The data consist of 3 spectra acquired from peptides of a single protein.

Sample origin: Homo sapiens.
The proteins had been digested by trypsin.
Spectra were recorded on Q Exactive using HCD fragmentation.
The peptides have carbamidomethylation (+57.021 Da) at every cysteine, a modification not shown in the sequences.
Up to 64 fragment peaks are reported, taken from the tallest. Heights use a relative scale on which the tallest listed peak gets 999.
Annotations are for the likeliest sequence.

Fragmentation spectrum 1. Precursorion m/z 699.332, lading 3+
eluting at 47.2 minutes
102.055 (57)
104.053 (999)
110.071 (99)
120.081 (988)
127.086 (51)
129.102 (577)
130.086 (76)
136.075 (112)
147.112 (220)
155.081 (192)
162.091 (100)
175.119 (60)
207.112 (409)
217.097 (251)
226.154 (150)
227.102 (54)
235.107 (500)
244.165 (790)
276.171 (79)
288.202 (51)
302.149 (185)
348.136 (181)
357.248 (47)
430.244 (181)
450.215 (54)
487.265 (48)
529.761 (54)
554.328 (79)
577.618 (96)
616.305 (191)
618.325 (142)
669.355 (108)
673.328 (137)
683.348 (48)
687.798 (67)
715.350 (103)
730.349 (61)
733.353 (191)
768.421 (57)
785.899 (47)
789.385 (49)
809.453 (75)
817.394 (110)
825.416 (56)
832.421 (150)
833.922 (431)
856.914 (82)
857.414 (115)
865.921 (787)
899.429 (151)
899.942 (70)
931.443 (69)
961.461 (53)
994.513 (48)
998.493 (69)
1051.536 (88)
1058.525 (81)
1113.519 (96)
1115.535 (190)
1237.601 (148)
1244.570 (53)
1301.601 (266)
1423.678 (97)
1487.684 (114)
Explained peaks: y1 +K = 147.11 | y2 +P = 244.17 | y3 +L = 357.25 | y5 +M[Oxidation]N = 618.33 | y6 +D = 733.35 | y7 +V = 832.42 | y8 +E = 961.46 | y9 +P = 1058.53 | y9++ = 529.76 | y10 +G = 1115.54 | y11 +E = 1244.57 | y12 +G = 1301.60 | y13++ +K = 715.35 | y15++ +GF = 817.39 | y16++ +P = 865.92 | y16+++ = 577.62 | y17++ +M = 931.44 | b2 +FS = 235.11 | y1-H2O = 129.10 | y1-NH3 = 130.09 | y2-H2O = 226.15 | y5-CH4SO = 554.33 | y6-CH4SO = 669.36 | y7-CH4SO = 768.42 | y9-CH4SO = 994.51 | y10-CH4SO = 1051.54 | y12-CH4SO = 1237.60 | y13-CH4SO++ = 683.35 | y16-CH4SO++ = 833.92 | y16-H2O++ = 856.91 | y16-NH3++ = 857.41 | b2-H2O = 217.10 | b3-H2O = 348.14 | a2 = 207.11 | int PG-CO = 127.09 | int PG = 155.08 | int PE = 227.10 | int FK = 276.17 | int PGF = 302.15 | int PGFK = 430.24 | int PGFKG = 487.27 | int PGFKGE = 616.31 | E immonium = 102.06 | M immonium = 104.05 | F immonium = 120.08
First choice: FSMPGFKGEGPEVDM[Oxidation]NLPK (confidence 99%)

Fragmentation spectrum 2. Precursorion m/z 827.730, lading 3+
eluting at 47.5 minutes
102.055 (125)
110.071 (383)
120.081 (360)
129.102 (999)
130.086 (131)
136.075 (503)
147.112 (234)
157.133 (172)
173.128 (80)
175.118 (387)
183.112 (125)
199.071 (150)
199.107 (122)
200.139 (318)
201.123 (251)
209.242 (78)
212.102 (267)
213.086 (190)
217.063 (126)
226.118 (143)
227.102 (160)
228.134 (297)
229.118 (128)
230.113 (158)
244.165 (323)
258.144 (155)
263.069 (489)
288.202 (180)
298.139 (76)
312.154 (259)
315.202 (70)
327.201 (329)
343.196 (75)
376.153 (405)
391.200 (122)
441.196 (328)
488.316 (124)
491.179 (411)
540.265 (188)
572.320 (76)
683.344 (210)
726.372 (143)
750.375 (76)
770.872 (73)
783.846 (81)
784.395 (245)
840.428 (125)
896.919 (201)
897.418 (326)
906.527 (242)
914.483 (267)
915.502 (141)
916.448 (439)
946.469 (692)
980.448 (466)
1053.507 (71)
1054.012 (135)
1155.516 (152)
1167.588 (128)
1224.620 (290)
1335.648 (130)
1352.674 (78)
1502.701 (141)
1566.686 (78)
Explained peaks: y1 +K = 147.11 | y2 +P = 244.17 | y3 +M[Oxidation] = 391.20 | y9 = 1167.59 | y10 +G = 1224.62 | y11 +Q = 1352.67 | y12++ +V = 726.37 | y14++ +VE = 840.43 | y16++ +PD = 946.47 | y18++ +DV = 1053.51 | b2 +M[Oxidation]D = 263.07 | b3 +I = 376.15 | b4 +D = 491.18 | y1-H2O = 129.10 | y1-NH3 = 130.09 | y3-CH4SO = 327.20 | y11-NH3 = 1335.65 | b2-CH4SO = 199.07 | b3-CH4SO = 312.15 | int PDVE = 441.20 | int PDVEV = 540.27 | E immonium = 102.06 | H immonium = 110.07 | y18++ isotope = 1054.01
First choice: M[Oxidation]DIDVPDVEVQGPDWHLKM[Oxidation]PK (confidence 99%)

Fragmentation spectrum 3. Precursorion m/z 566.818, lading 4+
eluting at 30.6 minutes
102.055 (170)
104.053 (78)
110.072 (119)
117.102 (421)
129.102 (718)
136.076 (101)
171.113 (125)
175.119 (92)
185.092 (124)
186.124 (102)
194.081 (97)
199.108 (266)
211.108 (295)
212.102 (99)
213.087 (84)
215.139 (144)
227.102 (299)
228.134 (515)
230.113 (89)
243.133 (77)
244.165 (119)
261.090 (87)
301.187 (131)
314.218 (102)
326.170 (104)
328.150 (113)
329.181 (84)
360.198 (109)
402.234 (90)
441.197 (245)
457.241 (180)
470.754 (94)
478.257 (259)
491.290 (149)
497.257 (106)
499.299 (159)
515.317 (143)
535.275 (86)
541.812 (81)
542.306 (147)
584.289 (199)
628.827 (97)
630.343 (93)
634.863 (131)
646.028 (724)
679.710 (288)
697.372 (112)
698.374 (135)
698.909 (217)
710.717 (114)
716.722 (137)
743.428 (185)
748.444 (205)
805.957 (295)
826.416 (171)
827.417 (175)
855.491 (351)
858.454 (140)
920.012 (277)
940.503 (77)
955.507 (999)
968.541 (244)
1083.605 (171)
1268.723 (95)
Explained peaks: y2 +PK = 244.17 | y3 +G = 301.19 | y4 +T = 402.23 | y5 +I = 515.32 | y6 +D = 630.34 | y7 +I = 743.43 | y8 +D = 858.45 | y9 +P = 955.51 | y9++ = 478.26 | y10 +K = 1083.61 | y10++ = 542.31 | y12 +GK = 1268.72 | y12++ = 634.86 | y13++ +K = 698.91 | y14++ +V = 748.44 | y14+++ = 499.30 | y15++ +D = 805.96 | y16++ +V = 855.49 | y17++ +E = 920.01 | y18++ +P = 968.54 | y18+++ = 646.03 | y19+++ +T = 679.71 | b2 +VQ = 228.13 | b3 +T = 329.18 | y1-H2O = 129.10 | b2-NH3 = 211.11 | int TP-CO = 171.11 | int PD-CO = 185.09 | int KG = 186.12 | int TP = 199.11 | int QT-H2O = 212.10 | int PD = 213.09 | int IT = 215.14 | int PE = 227.10 | int QT = 230.11 | int KGK = 314.22 | int PEV = 326.17 | int TPE = 328.15 | int PEVD = 441.20 | E immonium = 102.06
First choice: VQTPEVDVKGKKPDIDITGPK (confidence 99%)

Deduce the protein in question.
Neuroblast differentiation-associated protein AHNAK (AHNAK, Q09666).